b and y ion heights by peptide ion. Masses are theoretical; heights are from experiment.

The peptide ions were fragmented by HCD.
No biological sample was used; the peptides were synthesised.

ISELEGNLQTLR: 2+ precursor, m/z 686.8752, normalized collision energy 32
> 175.119 178 = y1
> 201.123 167 = b2
> 288.203 74 = y2
> 330.166 312 = b3
> 389.251 169 = y3
> 443.250 49 = b4
> 517.309 230 = y4
> 522.296 30 = y9^2
> 572.293 17 = b5
> 630.393 167 = y5
> 743.357 25 = b7
> 744.436 168 = y6
> 801.458 999 = y7
> 930.500 997 = y8
> 1043.584 514 = y9
> 1172.627 240 = y10
> 1259.659 303 = y11

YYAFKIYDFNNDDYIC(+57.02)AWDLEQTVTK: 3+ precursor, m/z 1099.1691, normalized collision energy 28
> 147.113 160 = y1
> 248.160 424 = y2
> 347.229 161 = y3
> 398.171 241 = b3
> 448.277 314 = y4
> 576.335 316 = y5
> 675.822 178 = y11^2
> 705.378 315 = y6
> 786.419 298 = b6
> 818.462 383 = y7
> 933.489 912 = y8
> 949.482 365 = b7
> 1119.568 999 = y9
> 1190.605 470 = y10
> 1350.636 935 = y11
> 1463.720 244 = y12

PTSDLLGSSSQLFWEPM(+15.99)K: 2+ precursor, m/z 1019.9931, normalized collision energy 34
> 147.113 105 = y1
> 199.108 275 = b2
> 286.140 79 = b3
> 294.148 155 = y2
> 391.201 999 = y3
> 401.167 909 = b4
> 514.251 401 = b5
> 520.244 110 = y4
> 627.335 108 = b6
> 706.323 90 = y5
> 771.388 47 = b8
> 853.391 62 = y6
> 858.420 43 = b9
> 966.475 53 = y7
> 1186.595 64 = b12
> 1412.651 106 = y12

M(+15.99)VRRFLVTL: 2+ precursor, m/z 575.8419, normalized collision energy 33
> 132.102 267 = y1
> 233.150 999 = y2
> 280.160 71 = b4^2
> 332.218 55 = y3
> 353.694 46 = b5^2
> 410.237 74 = b6^2
> 452.790 33 = y7^2
> 459.771 99 = b7^2
> 502.324 223 = y8^2
> 510.295 195 = b8^2
> 559.313 48 = b4
> 748.472 68 = y6

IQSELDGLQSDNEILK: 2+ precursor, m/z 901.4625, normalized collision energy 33
> 147.113 159 = y1
> 242.150 920 = b2
> 260.197 202 = y2
> 329.182 244 = b3
> 373.281 86 = y3
> 458.225 265 = b4
> 502.324 70 = y4
> 571.309 36 = b5
> 616.366 224 = y5
> 672.854 110 = y12^2
> 686.336 11 = b6
> 731.393 114 = y6
> 743.357 48 = b7
> 780.891 11 = y14^2
> 818.425 382 = y7
> 856.441 28 = b8
> 946.484 236 = y8
> 1059.568 161 = y9
> 1116.589 450 = y10
> 1186.559 11 = b11
> 1231.616 999 = y11
> 1344.701 338 = y12
> 1429.644 15 = b13
> 1473.743 77 = y13
> 1560.775 462 = y14

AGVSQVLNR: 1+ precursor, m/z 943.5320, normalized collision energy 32
> 175.119 999 = y1
> 315.166 286 = b4
> 443.225 420 = b5
> 542.293 740 = b6
> 655.377 450 = b7

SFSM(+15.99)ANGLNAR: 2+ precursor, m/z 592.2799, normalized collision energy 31
> 175.119 92 = y1
> 235.108 260 = b2
> 246.156 70 = y2
> 322.140 116 = b3
> 360.199 171 = y3
> 431.714 58 = y8^2
> 469.175 16 = b4
> 473.283 84 = y4
> 475.230 99 = y9^2
> 530.305 381 = y5
> 540.212 11 = b5
> 548.764 10 = y10^2
> 644.347 651 = y6
> 715.385 999 = y7
> 862.420 173 = y8
> 949.452 441 = y9

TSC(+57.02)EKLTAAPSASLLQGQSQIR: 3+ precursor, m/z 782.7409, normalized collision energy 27
> 175.119 145 = y1
> 189.087 31 = b2
> 288.203 110 = y2
> 349.118 8 = b3
> 408.720 61 = y7^2
> 416.262 72 = y3
> 446.216 10 = b8^2
> 465.262 88 = y8^2
> 478.160 25 = b4
> 481.734 45 = b9^2
> 503.294 237 = y4
> 530.261 32 = b10^2
> 573.777 81 = b11^2
> 609.295 79 = b12^2
> 631.352 150 = y5
> 652.811 186 = b13^2
> 688.374 999 = y6
> 692.881 157 = y13^2
> 709.353 47 = b14^2
> 719.339 60 = b6
> 728.399 24 = y14^2
> 765.895 28 = b15^2
> 816.432 817 = y7
> 820.387 59 = b7
> 829.925 8 = b16^2
> 858.435 20 = b17^2
> 891.424 117 = b8
> 929.516 537 = y8
> 962.461 467 = b9
> 965.981 12 = b19^2
> 1042.600 76 = y9
> 1059.514 9 = b10
> 1079.568 6 = y20^2
> 1129.632 102 = y10
> 1146.546 19 = b11
> 1200.670 22 = y11
> 1217.583 33 = b12
> 1304.615 48 = b13
> 1384.754 22 = y13
> 1417.699 45 = b14
> 1530.783 20 = b15

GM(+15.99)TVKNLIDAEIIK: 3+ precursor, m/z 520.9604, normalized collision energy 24
> 147.113 21 = y1
> 187.144 1 = y3^2
> 205.064 55 = b2
> 260.197 33 = y2
> 287.184 3 = y5^2
> 306.112 20 = b3
> 324.163 15 = b6^2
> 344.697 22 = y6^2
> 373.281 19 = y3
> 380.705 103 = b7^2
> 401.239 36 = y7^2
> 405.180 16 = b4
> 437.247 22 = b8^2
> 457.781 3 = y8^2
> 494.760 11 = b9^2
> 530.279 2 = b10^2
> 533.275 18 = b5
> 573.361 108 = y5
> 578.850 55 = y10^2
> 594.800 9 = b11^2
> 628.385 46 = y11^2
> 647.318 112 = b6
> 651.342 2 = b12^2
> 678.909 255 = y12^2
> 688.388 999 = y6
> 707.884 8 = b13^2
> 760.402 439 = b7
> 801.472 151 = y7
> 873.486 10 = b8
> 914.556 9 = y8
> 988.513 3 = b9
> 1028.599 16 = y9
> 1156.694 2 = y10

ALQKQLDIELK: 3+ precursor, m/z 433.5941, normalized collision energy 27
> 147.113 324 = y1
> 185.128 620 = b2
> 251.665 37 = y4^2
> 260.197 720 = y2
> 285.174 18 = b5^2
> 313.187 88 = b3
> 341.716 21 = b6^2
> 365.721 22 = y6^2
> 389.239 314 = y3
> 399.229 63 = b7^2
> 441.282 98 = b4
> 493.798 664 = y8^2
> 502.324 735 = y4
> 557.827 746 = y9^2
> 569.341 379 = b5
> 614.369 465 = y10^2
> 617.350 999 = y5
> 682.425 51 = b6
> 730.435 567 = y6
> 797.452 147 = b7
> 858.493 653 = y7
> 910.536 17 = b8
> 986.588 154 = y8

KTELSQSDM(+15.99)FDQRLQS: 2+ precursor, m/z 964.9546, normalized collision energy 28
> 230.150 125 = b2
> 359.193 159 = b3
> 472.277 181 = b4
> 503.294 83 = y4
> 559.309 105 = b5
> 631.352 999 = y5
> 687.367 134 = b6
> 746.379 172 = y6
> 791.862 135 = b13^2
> 848.404 248 = b14^2
> 889.426 411 = b8
> 893.448 61 = y7
> 900.907 75 = y15^2
> 912.433 658 = b15^2
> 1040.483 293 = y8
> 1155.510 106 = y9
> 1242.542 182 = y10
> 1298.557 269 = b11
> 1370.600 93 = y11
> 1457.633 92 = y12

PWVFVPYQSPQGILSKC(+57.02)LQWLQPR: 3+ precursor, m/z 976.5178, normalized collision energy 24
> 272.172 27 = y2
> 284.139 256 = b2
> 383.208 261 = b3
> 400.230 17 = y3
> 513.314 8 = y4
> 530.276 255 = b4
> 629.345 347 = b5
> 699.394 11 = y5
> 726.397 9 = b6
> 799.945 5 = y13^2
> 827.452 11 = y6
> 912.501 32 = y15^2
> 940.536 7 = y7
> 956.017 36 = y16^2
> 994.509 4 = b17^2
> 1017.519 8 = b8
> 1020.046 20 = y17^2
> 1100.567 15 = y8
> 1101.578 25 = y18^2
> 1104.551 6 = b9
> 1150.104 999 = y19^2
> 1199.639 113 = y20^2
> 1273.173 158 = y21^2
> 1315.694 14 = y10
> 1322.707 111 = y22^2
> 1329.663 4 = b11
> 1428.778 12 = y11
> 1598.884 5 = y13
> 1823.995 5 = y15